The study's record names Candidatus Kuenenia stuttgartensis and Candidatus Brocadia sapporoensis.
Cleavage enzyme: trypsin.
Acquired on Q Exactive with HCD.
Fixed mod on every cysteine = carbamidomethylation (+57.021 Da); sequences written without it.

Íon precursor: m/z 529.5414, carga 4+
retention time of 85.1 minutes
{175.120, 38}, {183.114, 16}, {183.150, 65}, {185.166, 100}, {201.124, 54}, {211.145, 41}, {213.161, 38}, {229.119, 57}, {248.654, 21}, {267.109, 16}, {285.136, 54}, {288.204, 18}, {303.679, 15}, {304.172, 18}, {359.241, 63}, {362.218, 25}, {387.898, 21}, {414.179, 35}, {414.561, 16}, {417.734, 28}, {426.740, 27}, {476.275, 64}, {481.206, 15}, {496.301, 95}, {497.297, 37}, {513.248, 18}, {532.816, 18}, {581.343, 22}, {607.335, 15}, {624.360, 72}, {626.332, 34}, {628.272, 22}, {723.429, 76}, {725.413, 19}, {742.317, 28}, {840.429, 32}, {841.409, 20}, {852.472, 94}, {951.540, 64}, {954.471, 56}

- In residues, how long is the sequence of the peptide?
  Length: 18 residues.

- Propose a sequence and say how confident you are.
  LVFHEVDNPLVEVQHALR
Confidence: confident

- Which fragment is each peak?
  175.120 (y1), 183.150 (int. PL-CO), 185.166 (a2), 201.124 (int. EV-CO), 211.145 (int. PL), 213.161 (b2), 229.119 (int. EV), 248.654 (y4(2+)), 267.109 (int. HE), 285.136 (int. FH), 288.204 (y2), 304.172 (y5-NH3(2+)), 359.241 (y3), 362.218 (y6(2+)), 387.898 (y10(3+)), 414.179 (int. FHE), 417.734 (y7-H2O(2+)), 426.740 (y7(2+)), 476.275 (y8(2+)), 481.206 (int. HEVD), 496.301 (y4), 513.248 (int. VFHE), 532.816 (y9(2+)), 581.343 (y10(2+)), 607.335 (y5-NH3), 624.360 (y5), 626.332 (b5), 723.429 (y6), 840.429 (b7), 852.472 (y7), 951.540 (y8), 954.471 (b8)

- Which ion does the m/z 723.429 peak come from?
  m/z 723.429 is y6: the last 6 residues (VQHALR), charge 1+.

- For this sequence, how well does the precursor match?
  The theoretical m/z is 529.5391, which gives an error of +4.4 ppm.

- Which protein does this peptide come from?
  YfdX protein (KsCSTR_24880, A0A2C9CLM3, Kuenenia stuttgartiensis), residues 232 to 249; number of other genes with the same peptide: 1.